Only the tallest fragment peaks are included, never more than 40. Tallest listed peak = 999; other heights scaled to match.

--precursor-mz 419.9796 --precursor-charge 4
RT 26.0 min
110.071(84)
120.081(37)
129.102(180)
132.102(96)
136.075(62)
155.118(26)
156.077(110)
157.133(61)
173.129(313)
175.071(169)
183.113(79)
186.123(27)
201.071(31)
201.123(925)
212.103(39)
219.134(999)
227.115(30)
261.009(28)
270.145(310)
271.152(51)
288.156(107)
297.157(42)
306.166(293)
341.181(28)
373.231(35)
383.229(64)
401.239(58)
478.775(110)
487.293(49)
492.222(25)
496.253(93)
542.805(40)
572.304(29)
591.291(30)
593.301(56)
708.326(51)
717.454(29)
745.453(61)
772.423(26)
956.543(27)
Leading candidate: ALGHRPIPNQPPTAAH (90%)
Modifications: none
Elemental formula: C74H117N25O20
Calculated mass: 1675.8907 Da
Bonds covered: 6 of 15
Neutral mass: 1675.889 Da
Stretches of unproven order: A1-I7, P8-N9, P12-A14
Annotation:
- 156.08: y_1
- 227.12: y_2
- 496.25: y_5
- 593.30: y_6
- 297.16: y_6 2+
- 745.45: b_7
- 373.23: b_7 2+
- 956.54: b_9
- 478.78: b_9 2+
- 542.81: b_10 2+
- 157.13: a_2
- 717.45: a_7
- 110.07: imm H

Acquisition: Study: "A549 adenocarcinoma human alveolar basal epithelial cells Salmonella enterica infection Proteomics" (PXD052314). The study's record names Escherichia coli and Homo sapiens. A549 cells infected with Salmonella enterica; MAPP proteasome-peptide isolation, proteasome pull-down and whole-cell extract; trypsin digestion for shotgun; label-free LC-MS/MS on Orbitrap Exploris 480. No protease was added before measurement. Acquisition details: instrument Orbitrap Exploris 480, fragmentation HCD.